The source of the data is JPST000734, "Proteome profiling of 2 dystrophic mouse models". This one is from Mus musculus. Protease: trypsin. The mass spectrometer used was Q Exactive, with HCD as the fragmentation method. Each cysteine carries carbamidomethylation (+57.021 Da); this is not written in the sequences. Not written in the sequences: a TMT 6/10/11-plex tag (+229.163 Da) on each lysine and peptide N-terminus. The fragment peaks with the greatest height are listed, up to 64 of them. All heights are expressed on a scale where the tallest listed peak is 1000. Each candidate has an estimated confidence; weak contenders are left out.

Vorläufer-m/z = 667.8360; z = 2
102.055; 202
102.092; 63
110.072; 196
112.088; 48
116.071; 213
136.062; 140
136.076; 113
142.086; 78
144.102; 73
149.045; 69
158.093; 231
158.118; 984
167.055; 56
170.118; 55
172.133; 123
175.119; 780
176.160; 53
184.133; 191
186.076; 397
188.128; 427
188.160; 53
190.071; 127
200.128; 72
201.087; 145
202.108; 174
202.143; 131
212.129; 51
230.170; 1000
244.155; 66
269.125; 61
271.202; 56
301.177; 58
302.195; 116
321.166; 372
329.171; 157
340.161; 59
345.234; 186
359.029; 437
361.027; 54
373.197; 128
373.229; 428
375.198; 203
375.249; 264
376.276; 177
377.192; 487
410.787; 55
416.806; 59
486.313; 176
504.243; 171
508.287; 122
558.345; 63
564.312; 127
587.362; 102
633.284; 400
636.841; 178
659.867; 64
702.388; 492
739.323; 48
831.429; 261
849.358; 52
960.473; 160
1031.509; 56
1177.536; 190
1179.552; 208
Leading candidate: E(+14.02)LTDEEAER
Confidence in the match: strong, 90%
Alternative assignments: none
Modified residues: methylation on E1
Chemical formula: C52[13C]4H92N13[15N]O23
Mass error: +0.8 ppm
Matched intensity: 39%
Species: Mus musculus
Observed mass: 1333.657 Da
Peak labels:
* 102.06 = E immonium
* 112.09 = R-NH3 immonium
* 158.09 = y1-NH3
* 175.12 = y1
* 230.17 = tag ion
* 345.23 = a1
* 373.23 = b1
* 375.20 = y3
* 486.31 = b2
* 504.24 = y4
* 587.36 = b3
* 633.28 = y5
* 702.39 = b4
* 831.43 = b5
* 849.36 = y7
* 960.47 = b6
* 1031.51 = b7